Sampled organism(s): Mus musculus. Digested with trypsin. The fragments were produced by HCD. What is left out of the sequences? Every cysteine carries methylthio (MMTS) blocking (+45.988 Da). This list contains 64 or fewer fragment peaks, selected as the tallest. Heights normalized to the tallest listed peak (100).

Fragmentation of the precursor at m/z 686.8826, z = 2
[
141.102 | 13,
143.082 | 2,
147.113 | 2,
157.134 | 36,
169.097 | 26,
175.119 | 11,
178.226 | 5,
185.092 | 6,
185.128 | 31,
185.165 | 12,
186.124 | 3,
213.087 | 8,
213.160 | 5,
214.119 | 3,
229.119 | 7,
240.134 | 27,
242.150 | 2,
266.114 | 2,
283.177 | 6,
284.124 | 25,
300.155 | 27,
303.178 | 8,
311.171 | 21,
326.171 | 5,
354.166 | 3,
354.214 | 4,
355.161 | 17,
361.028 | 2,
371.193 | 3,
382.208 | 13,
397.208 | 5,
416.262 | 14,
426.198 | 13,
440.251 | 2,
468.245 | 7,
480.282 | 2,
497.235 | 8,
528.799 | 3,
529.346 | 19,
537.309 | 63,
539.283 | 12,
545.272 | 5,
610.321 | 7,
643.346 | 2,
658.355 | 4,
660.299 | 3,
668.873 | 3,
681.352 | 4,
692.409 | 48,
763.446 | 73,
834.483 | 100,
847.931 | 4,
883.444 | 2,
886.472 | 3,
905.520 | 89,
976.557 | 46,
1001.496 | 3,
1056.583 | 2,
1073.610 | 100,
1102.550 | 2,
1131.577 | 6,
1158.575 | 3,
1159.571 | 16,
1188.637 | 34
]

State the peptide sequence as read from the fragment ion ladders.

The precursor has m/z 686.8826 and charge 2+, which gives a neutral mass of 1371.751 Da.

y ladder from the C-terminus, baseline water + proton = 19.018:
y1 175.119: +156.101 = R
y2 303.178: +128.059 = Q
y3 416.262: +113.084 = L/I
y4 529.346: +113.084 = L/I
y5 692.409: +163.063 = Y
y6 763.446: +71.037 = A
y7 834.483: +71.037 = A
y8 905.520: +71.037 = A
y9 976.557: +71.037 = A
y10 1073.610: +97.053 = P
y11 1188.637: +115.027 = D
Gap from the last y ion to MH+: 184.12 = a gap consistent with A + L/I

b ladder as read from the N-terminus, with a proton (1.007) as the base:
b2 185.128: +184.121 = a gap consistent with A + L/I
b3 300.155: +115.027 = D
b4 397.208: +97.053 = P
b5 468.245: +71.037 = A
b6 539.283: +71.038 = A
b7 610.321: +71.038 = A
b8 681.352: +71.031 = A

Result: [184.121 Da]DPAAAAYLLQR, incomplete where a mass is shown. Read L as L or I.

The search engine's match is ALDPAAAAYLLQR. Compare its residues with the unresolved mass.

AL weighs 184.121, for the gap of 184.121.
Whole peptide: calculated 1371.751 Da, measured 1371.751.

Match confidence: 99%
Ions assigned: 175.12 is y1, 303.18 is y2, 416.26 is y3, 529.35 is y4, 692.41 is y5, 763.45 is y6, 834.48 is y7, 905.52 is y8, 976.56 is y9, 1073.61 is y10, 537.31 is y10^2, 1188.64 is y11, 185.13 is b2, 300.16 is b3, 397.21 is b4, 468.25 is b5, 539.28 is b6, 610.32 is b7, 681.35 is b8, 1056.58 is y10-17, 528.80 is y10-17^2, 157.13 is a2, 440.25 is a5, 141.10 is int(PA-28), 143.08 is int(AA), 169.10 is int(PA), 185.09 is int(DP-28), 213.09 is int(DP), 214.12 is int(AAA), 229.12 is int(LD), 240.13 is int(PAA), 242.15 is int(LQ), 284.12 is int(DPA), 311.17 is int(PAAA), 326.17 is int(LDP), 355.16 is int(DPAA), 382.21 is int(PAAAA), 545.27 is int(PAAAAY)